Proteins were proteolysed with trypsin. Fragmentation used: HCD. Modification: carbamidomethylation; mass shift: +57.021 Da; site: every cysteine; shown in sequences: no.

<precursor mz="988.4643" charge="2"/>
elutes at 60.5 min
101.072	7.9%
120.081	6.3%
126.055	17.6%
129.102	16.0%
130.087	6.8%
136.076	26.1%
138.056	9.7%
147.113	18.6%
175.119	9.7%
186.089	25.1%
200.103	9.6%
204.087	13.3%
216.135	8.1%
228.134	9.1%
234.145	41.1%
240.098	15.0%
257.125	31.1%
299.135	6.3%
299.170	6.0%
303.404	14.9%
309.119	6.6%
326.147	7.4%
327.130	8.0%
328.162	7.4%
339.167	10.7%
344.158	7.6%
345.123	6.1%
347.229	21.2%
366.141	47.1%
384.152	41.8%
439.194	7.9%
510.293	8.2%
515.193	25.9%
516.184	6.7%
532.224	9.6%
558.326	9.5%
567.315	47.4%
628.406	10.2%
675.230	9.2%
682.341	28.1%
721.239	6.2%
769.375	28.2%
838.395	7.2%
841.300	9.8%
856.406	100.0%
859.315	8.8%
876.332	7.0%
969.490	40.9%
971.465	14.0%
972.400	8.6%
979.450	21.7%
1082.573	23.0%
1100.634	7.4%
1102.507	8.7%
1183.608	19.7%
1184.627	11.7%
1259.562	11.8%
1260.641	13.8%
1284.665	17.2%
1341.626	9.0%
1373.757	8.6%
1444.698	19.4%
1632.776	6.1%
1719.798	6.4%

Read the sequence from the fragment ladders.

A precursor at m/z 988.4643 with charge 2+ means a neutral mass of 1974.914 Da.

y series, read from the C-terminus, starting from water plus a proton (19.018):
y1 147.113: +128.095 = K
y2 234.145: +87.032 = S
y3 347.229: +113.084 = L/I
y4 510.293: +163.064 = Y
y5 567.315: +57.022 = G
y6 682.341: +115.026 = tentatively D
y7 769.375: +87.034 = S
y8 856.406: +87.031 = S
y9 969.490: +113.084 = L/I
y10 1082.573: +113.083 = L/I
y12 1284.665: +202.092 = tentatively A + M, or T + T, order unknown
y13 1444.698: +160.033 = C(+57.02)
y15 1632.776: +188.078 = tentatively G + M, or S + T, order unknown
y16 1719.798: +87.022 = S
Whole peptide (MH+) minus the last y ion: 256.12 = tentatively Q + Q

Beginning at a proton (1.007), read the b ions from the N-terminus:
b2 186.089: +185.082 = tentatively A + N, or G + Q, order unknown
b3 257.125: +71.036 = A
b4 344.158: +87.033 = S
b6 532.224: +188.066 = tentatively G + M, or S + T, order unknown

These singly charged ions give only part of the sequence: [gap 185.082]AS[gap 188.066]C[gap 202.092]LLSS[gap 115.026]GYLSK. Mass does not tell L from I, so L stands for either.

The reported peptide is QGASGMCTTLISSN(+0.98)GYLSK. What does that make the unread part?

185.082 Da is QG, whose residues add up to 185.080.
188.066 Da is GM, whose residues add up to 188.062.
202.092 Da is TT, whose residues add up to 202.095.
115.026 Da is N(+0.98), whose residues add up to 115.027.
Whole peptide: calculated 1974.903 Da, measured 1974.914.

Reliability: 0.99
Identified fragments:
m/z 101.072: a1
m/z 129.102: y1-H2O
m/z 130.087: y1-NH3
m/z 136.076: Y immonium
m/z 147.113: y1
m/z 186.089: b2
m/z 216.135: y2-H2O
m/z 234.145: y2
m/z 240.098: b3-NH3
m/z 257.125: b3
m/z 326.147: b4-H2O
m/z 327.130: b4-NH3
m/z 344.158: b4
m/z 347.229: y3
m/z 384.152: b5-NH3
m/z 510.293: y4
m/z 515.193: b6-NH3
m/z 532.224: b6
m/z 567.315: y5
m/z 675.230: b7-NH3
m/z 682.341: y6
m/z 769.375: y7
m/z 838.395: y8-H2O
m/z 856.406: y8
m/z 876.332: b9-H2O
m/z 969.490: y9
m/z 979.450: prec-H2O++
m/z 1082.573: y10
m/z 1102.507: b11-H2O
m/z 1284.665: y12
m/z 1444.698: y13
m/z 1632.776: y15
m/z 1719.798: y16